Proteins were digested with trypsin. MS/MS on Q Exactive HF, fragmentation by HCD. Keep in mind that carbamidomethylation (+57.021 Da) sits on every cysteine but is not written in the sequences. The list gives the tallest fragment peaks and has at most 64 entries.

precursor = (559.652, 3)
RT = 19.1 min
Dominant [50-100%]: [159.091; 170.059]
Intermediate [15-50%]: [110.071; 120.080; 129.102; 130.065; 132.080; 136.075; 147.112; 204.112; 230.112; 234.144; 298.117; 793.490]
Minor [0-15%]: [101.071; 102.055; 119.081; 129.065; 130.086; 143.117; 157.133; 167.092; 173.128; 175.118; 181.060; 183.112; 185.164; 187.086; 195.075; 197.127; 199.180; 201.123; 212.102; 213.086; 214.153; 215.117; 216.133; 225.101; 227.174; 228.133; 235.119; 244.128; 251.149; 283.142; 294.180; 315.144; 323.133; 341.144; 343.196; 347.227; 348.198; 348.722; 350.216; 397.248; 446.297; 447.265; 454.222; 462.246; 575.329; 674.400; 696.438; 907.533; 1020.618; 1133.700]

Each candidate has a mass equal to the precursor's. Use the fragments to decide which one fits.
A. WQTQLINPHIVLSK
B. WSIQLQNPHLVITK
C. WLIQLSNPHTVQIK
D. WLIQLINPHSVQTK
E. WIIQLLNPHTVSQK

Best fit: A
Ion matches (b and y): 12 for A, 1 for B, 1 for C, 1 for D and 1 for E.

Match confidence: confident, 99%
Fragment ions: 101.07 imm. Q, 110.07 imm. H, 129.10 y1-H2O, 130.09 y1-NH3, 147.11 y1, 159.09 imm. W, 216.13 y2-H2O, 234.14 y2, 298.12 b2-NH3, 315.14 b2, 343.20 TQL internal, 347.23 y3, 348.72 y6++, 350.22 HIV internal, 397.25 y7++, 446.30 y4, 462.25 INPH internal, 696.44 y6, 793.49 y7, 907.53 y8, 1020.62 y9, 1133.70 y10